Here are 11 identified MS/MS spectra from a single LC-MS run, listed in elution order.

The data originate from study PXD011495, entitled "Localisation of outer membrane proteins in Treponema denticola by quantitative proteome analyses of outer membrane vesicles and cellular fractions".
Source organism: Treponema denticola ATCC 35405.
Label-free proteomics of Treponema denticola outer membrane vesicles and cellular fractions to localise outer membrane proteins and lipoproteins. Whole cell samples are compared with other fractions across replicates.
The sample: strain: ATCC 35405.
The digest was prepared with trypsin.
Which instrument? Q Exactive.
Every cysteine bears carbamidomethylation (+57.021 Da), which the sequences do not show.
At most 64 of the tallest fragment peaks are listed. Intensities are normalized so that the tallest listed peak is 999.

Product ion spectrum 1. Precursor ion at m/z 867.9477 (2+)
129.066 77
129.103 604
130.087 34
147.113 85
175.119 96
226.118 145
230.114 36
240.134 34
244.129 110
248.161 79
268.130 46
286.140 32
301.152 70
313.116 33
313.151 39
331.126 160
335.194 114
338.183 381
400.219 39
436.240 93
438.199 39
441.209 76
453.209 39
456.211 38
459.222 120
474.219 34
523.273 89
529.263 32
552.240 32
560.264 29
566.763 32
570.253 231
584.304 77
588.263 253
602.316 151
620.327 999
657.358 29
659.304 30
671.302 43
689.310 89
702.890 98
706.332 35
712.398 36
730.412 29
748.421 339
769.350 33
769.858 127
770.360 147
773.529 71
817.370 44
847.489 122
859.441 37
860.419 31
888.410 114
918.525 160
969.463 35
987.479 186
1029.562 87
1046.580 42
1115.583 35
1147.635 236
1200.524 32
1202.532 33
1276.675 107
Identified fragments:
147.113 → y1
248.161 → y2
335.194 → y3
436.240 → y4
523.273 → y5
620.327 → y6
748.421 → y7
847.489 → y8
918.525 → y9
1046.580 → y10
1147.635 → y11
1276.675 → y12
702.890 → y13++
129.066 → b2
331.126 → b4
459.222 → b5
588.263 → b6
689.310 → b7
817.370 → b8
888.410 → b9
987.479 → b10
1115.583 → b11
129.103 → y1-H2O
130.087 → y1-NH3
602.316 → y6-H2O
730.412 → y7-H2O
1029.562 → y10-NH3
313.116 → b4-H2O
441.209 → b5-H2O
570.253 → b6-H2O
671.302 → b7-H2O
969.463 → b10-H2O
560.264 → a6
859.441 → parent-NH3++
230.114 → int(TQ)
244.129 → int(DK)
268.130 → int(PST-H2O)
286.140 → int(PST)
301.152 → int(TQA)
400.219 → int(TQAV)
474.219 → int(DKET)
Top hit: AGSDKETQAVKPSTSTK
Estimated confidence: confident
Close rivals: none found
Intensity explained: 77% | Cleavages seen: 14 of 16 | Taxon: Treponema denticola

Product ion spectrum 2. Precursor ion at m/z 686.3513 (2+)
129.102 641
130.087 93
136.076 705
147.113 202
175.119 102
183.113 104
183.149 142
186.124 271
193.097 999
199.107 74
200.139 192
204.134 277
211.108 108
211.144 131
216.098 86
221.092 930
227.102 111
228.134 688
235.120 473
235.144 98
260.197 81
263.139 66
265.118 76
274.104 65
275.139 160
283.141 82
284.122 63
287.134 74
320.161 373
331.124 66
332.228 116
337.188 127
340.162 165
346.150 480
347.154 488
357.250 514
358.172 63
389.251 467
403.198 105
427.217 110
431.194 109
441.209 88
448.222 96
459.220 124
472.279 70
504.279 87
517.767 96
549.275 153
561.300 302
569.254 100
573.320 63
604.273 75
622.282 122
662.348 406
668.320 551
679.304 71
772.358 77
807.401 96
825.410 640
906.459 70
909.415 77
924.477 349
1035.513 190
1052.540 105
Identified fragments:
147.113 → y1
204.134 → y2
332.228 → y3
389.251 → y4
504.279 → y5
561.300 → y6
662.348 → y7
825.410 → y8
924.477 → y9
1052.540 → y10
221.092 → b2
320.161 → b3
448.222 → b4
129.102 → y1-H2O
130.087 → y1-NH3
186.124 → y2-H2O
807.401 → y8-H2O
1035.513 → y10-NH3
517.767 → y10-H2O++
431.194 → b4-NH3
193.097 → a2
200.139 → int(VQ-CO)
228.134 → int(VQ)
235.144 → int(YV-CO)
263.139 → int(YV)
265.118 → int(YT)
274.104 → int(TGD)
331.124 → int(TGDG)
358.172 → int(GDGK)
136.076 → immonium Y
Top hit: GYVQVYTGDGKGK
Estimated confidence: confident
Close rivals: none found
Intensity explained: 62% | Cleavages seen: 11 of 12 | Taxon: Treponema denticola

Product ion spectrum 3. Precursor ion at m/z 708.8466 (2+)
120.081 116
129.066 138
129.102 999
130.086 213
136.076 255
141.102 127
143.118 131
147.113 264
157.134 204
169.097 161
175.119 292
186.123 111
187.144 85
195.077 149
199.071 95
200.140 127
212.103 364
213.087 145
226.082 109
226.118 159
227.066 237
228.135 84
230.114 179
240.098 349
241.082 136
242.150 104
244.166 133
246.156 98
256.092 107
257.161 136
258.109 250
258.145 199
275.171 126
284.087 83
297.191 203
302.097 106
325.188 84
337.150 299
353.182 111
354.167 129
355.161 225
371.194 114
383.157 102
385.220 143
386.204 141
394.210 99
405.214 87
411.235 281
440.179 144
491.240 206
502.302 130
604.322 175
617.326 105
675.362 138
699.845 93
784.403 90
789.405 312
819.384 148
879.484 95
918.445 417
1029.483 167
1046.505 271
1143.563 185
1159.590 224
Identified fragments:
175.119 → y1
246.156 → y2
491.240 → y4
604.322 → y5
675.362 → y6
789.405 → y7
918.445 → y8
1046.505 → y9
1159.590 → y10
258.109 → b2
371.194 → b3
1029.483 → y9-NH3
240.098 → b2-H2O
241.082 → b2-NH3
353.182 → b3-H2O
354.167 → b3-NH3
230.114 → a2
699.845 → parent-H2O++
Top hit: QELQENAINMAR
Estimated confidence: confident
Close rivals: none found
Intensity explained: 32% | Cleavages seen: 9 of 11 | Taxon: Treponema denticola

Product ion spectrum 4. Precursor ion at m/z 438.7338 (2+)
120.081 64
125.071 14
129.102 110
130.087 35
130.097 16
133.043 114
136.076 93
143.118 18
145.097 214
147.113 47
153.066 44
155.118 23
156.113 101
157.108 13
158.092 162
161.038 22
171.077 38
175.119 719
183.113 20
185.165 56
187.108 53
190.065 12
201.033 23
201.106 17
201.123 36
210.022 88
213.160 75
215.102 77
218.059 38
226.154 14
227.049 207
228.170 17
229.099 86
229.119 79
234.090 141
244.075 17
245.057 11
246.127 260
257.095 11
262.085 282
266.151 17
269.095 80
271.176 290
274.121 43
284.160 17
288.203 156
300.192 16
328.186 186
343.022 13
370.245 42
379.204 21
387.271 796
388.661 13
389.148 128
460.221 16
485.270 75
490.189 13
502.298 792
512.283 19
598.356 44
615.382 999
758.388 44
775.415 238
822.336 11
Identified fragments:
175.119 → y1
288.203 → y2
387.271 → y3
502.298 → y4
615.382 → y5
775.415 → y6
262.085 → b2
157.108 → y1-H2O
158.092 → y1-NH3
271.176 → y2-NH3
370.245 → y3-NH3
485.270 → y4-NH3
598.356 → y5-NH3
758.388 → y6-NH3
379.204 → y6-H2O++
244.075 → b2-H2O
234.090 → a2
185.165 → int(VL-CO)
187.108 → int(DV-CO)
201.123 → int(LD-CO)
213.160 → int(VL)
215.102 → int(DV)
229.119 → int(LD)
246.127 → int(CL-CO)
274.121 → int(CL)
328.186 → int(LDV)
389.148 → int(CLD)
133.043 → immonium C(cam)
Top hit: TCLDVLR
Estimated confidence: confident
Close rivals: none found
Intensity explained: 79% | Cleavages seen: 6 of 6 | Taxon: Treponema denticola

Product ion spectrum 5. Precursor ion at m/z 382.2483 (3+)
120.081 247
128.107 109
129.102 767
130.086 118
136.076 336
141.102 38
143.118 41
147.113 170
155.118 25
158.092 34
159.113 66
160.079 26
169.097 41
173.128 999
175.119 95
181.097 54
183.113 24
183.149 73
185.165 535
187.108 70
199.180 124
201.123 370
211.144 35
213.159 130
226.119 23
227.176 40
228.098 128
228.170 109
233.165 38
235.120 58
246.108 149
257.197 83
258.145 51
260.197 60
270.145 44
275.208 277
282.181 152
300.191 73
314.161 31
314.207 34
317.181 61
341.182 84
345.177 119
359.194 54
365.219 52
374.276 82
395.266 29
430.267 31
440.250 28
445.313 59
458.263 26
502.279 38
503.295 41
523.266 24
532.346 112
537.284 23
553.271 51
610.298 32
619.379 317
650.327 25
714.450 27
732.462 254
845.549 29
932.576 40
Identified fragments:
147.113 → y1
275.208 → y2
374.276 → y3
445.313 → y4
532.346 → y5
619.379 → y6
732.462 → y7
845.549 → y8
932.576 → y9
213.159 → b2
300.191 → b3
129.102 → y1-H2O
130.086 → y1-NH3
257.197 → y2-H2O
714.450 → y7-H2O
282.181 → b3-H2O
395.266 → b4-H2O
185.165 → a2
228.098 → int(SSA-H2O)
246.108 → int(SSA)
258.145 → int(SAV)
314.207 → int(SLL)
345.177 → int(SSAV)
359.194 → int(LSSA)
Top hit: IVSLLSSAVKK
Estimated confidence: confident
Close rivals: none found
Intensity explained: 50% | Cleavages seen: 9 of 10 | Taxon: Treponema denticola

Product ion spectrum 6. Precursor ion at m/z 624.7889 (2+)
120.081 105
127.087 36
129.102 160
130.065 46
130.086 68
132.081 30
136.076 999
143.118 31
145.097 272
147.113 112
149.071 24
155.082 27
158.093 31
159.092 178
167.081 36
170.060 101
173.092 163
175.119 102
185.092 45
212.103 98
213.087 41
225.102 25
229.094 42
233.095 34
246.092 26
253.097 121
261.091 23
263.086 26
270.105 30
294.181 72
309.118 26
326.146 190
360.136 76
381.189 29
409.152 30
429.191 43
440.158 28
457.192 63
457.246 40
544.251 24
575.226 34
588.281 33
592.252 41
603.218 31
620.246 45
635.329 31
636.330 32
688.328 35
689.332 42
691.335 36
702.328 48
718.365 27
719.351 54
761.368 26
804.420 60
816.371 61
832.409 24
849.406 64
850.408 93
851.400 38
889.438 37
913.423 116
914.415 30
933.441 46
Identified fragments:
147.113 → y1
294.181 → y2
457.246 → y3
588.281 → y4
702.328 → y5
816.371 → y6
913.423 → y7
173.092 → b2
129.102 → y1-H2O
130.086 → y1-NH3
155.082 → b2-H2O
145.097 → a2
212.103 → int(PN)
229.094 → int(NN)
246.092 → int(NM)
326.146 → int(PNN)
360.136 → int(NNM)
409.152 → int(NMY)
620.246 → int(PNNMY)
120.081 → immonium F
136.076 → immonium Y
Top hit: TAYPNNMYFK
Estimated confidence: confident
Close rivals: none found
Intensity explained: 59% | Cleavages seen: 8 of 9 | Taxon: Treponema denticola

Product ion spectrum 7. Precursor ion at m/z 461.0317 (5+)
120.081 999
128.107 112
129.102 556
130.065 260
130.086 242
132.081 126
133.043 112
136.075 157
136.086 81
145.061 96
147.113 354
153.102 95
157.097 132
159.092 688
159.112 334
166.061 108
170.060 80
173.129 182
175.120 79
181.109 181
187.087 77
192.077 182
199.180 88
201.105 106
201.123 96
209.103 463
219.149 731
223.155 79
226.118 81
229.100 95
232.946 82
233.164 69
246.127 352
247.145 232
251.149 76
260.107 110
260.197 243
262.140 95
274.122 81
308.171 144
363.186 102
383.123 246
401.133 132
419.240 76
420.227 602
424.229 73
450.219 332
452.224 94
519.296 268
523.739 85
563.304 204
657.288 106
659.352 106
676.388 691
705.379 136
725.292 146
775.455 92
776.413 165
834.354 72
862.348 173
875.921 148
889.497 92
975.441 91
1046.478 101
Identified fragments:
147.113 → y1
260.197 → y2
420.227 → y3
519.296 → y4
705.379 → y5
776.413 → y6
889.497 → y7
875.921 → y14++
157.097 → b2
130.086 → y1-NH3
226.118 → b3-H2O
129.102 → a2
308.171 → int(VAH)
725.292 → int(PMTEEH)
133.043 → immonium C(cam)
159.092 → immonium W
Top hit: VGSVAHPMTEEHHIAWVCLK
Estimated confidence: probable
Close rivals: none found
Intensity explained: 32% | Cleavages seen: 9 of 19 | Taxon: Treponema denticola

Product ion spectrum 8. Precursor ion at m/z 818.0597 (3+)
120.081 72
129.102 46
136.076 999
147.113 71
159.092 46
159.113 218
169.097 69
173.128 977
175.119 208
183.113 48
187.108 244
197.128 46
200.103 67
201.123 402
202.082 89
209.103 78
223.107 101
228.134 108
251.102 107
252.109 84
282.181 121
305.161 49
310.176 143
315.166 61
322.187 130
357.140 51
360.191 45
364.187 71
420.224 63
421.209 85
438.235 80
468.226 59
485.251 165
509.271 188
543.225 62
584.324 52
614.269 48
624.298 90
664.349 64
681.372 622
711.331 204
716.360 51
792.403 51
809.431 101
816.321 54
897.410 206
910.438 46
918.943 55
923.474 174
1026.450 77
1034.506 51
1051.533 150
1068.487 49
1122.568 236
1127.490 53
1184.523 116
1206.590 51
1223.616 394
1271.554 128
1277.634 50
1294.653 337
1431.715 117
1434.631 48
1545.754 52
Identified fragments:
175.119 → y1
322.187 → y2
485.251 → y3
584.324 → y4
681.372 → y5
809.431 → y6
923.474 → y7
1051.533 → y8
1122.568 → y9
1223.616 → y10
1294.653 → y11
1431.715 → y12
716.360 → y12++
1545.754 → y13
918.943 → y16++
187.108 → b2
305.161 → y2-NH3
468.226 → y3-NH3
664.349 → y5-NH3
792.403 → y6-NH3
1034.506 → y8-NH3
1206.590 → y10-NH3
1277.634 → y11-NH3
910.438 → y16-NH3++
1068.487 → y19-NH3++
169.097 → b2-H2O
282.181 → b3-H2O
159.113 → a2
197.128 → int(PV)
200.103 → int(AQ)
202.082 → int(NS)
209.103 → int(HA)
228.134 → int(IN)
252.109 → int(NH)
315.166 → int(SIN)
360.191 → int(PVY)
120.081 → immonium F
136.076 → immonium Y
Top hit: VSINSDGSFNHATAQNQPVYFR
Estimated confidence: confident
Close rivals: none found
Intensity explained: 61% | Cleavages seen: 15 of 21 | Taxon: Treponema denticola
Probably co-isolated: SLYSGTEWSDAQYK, charge 2, m/z 817.87; its peaks: y1 147.113, b2 201.123, y2 310.176, b3 364.187, y3 438.235, y4 509.271, y5 624.298, y6 711.331, y7 897.410, y8 1026.450, y10 1184.523, y11 1271.554

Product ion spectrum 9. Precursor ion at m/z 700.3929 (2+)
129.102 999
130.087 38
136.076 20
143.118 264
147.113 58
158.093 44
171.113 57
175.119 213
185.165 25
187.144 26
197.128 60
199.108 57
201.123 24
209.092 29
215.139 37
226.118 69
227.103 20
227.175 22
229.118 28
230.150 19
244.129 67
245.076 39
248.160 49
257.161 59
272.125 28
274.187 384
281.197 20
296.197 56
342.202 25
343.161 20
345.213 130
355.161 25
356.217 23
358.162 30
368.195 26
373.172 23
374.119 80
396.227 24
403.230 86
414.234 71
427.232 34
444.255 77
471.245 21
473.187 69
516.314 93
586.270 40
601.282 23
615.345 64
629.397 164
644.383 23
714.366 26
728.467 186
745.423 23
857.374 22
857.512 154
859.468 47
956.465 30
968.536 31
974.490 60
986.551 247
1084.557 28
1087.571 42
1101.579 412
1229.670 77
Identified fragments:
175.119 → y1
274.187 → y2
403.230 → y3
516.314 → y4
629.397 → y5
728.467 → y6
857.512 → y7
986.551 → y8
1101.579 → y9
1229.670 → y10
615.345 → y10++
171.113 → b2
414.234 → b4
158.093 → y1-NH3
257.161 → y2-NH3
968.536 → y8-H2O
1084.557 → y9-NH3
281.197 → b3-H2O
396.227 → b4-H2O
143.118 → a2
201.123 → int(EV-CO)
227.175 → int(LI)
229.118 → int(EV)
244.129 → int(KD)
245.076 → int(DE)
342.202 → int(EVL)
355.161 → int(KDE-H2O)
356.217 → int(LIE)
358.162 → int(EEV)
373.172 → int(KDE)
374.119 → int(DEE)
471.245 → int(EEVL)
473.187 → int(DEEV)
Top hit: GIKDEEVLIEVR
Estimated confidence: confident
Close rivals: none found
Intensity explained: 59% | Cleavages seen: 10 of 11 | Taxon: Treponema denticola

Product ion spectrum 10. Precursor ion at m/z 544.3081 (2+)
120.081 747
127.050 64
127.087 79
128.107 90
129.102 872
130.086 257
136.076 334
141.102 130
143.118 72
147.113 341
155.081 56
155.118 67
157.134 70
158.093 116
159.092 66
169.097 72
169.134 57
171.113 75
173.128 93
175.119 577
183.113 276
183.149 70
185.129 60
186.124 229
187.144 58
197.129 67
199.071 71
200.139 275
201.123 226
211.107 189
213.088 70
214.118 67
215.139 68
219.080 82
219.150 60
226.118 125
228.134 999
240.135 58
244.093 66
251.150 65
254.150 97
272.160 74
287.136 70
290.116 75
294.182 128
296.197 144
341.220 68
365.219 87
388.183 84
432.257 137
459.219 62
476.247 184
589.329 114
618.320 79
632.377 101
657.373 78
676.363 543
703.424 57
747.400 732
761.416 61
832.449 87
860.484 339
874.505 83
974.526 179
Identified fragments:
175.119 → y1
476.247 → y4
589.329 → y5
676.363 → y6
747.400 → y7
860.484 → y8
974.526 → y9
228.134 → b2
341.220 → b3
158.093 → y1-NH3
287.136 → y2-NH3
388.183 → y3-NH3
459.219 → y4-NH3
211.107 → b2-NH3
200.139 → a2
157.134 → int(IA-CO)
173.128 → int(SI-CO)
183.113 → int(SI-H2O)
185.129 → int(IA)
201.123 → int(SI)
254.150 → int(IAS-H2O)
272.160 → int(IAS)
Top hit: INIASIATER
Estimated confidence: confident
Close rivals: none found
Intensity explained: 49% | Cleavages seen: 7 of 9 | Taxon: Treponema denticola

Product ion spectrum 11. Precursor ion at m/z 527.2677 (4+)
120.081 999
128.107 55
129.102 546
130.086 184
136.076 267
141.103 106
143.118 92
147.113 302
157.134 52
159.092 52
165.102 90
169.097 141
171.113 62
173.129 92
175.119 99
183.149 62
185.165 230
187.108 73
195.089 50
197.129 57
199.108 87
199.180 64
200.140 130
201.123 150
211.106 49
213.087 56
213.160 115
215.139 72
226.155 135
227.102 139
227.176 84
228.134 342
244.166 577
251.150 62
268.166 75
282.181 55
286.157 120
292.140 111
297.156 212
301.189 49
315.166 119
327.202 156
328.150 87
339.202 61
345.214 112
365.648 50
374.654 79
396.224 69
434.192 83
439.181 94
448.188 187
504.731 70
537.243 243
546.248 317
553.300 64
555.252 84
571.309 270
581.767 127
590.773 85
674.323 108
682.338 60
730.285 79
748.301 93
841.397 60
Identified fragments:
147.113 → y1
244.166 → y2
345.214 → y3
571.309 → y5
286.157 → y5++
748.301 → b6
374.654 → b6++
448.188 → b7++
504.731 → b8++
555.252 → b9++
590.773 → b10++
129.102 → y1-H2O
130.086 → y1-NH3
226.155 → y2-H2O
327.202 → y3-H2O
553.300 → y5-H2O
682.338 → y6-H2O
730.285 → b6-H2O
365.648 → b6-H2O++
439.181 → b7-H2O++
546.248 → b9-H2O++
581.767 → b10-H2O++
171.113 → int(TP-CO)
197.129 → int(IT-H2O)
199.108 → int(TP)
199.180 → int(IL-CO)
215.139 → int(IT)
227.102 → int(EP)
227.176 → int(IL)
328.150 → int(PET)
120.081 → immonium F
Top hit: EEHQSHFITAILEPETPK
Estimated confidence: confident
Close rivals: none found
Intensity explained: 60% | Cleavages seen: 9 of 17 | Taxon: Treponema denticola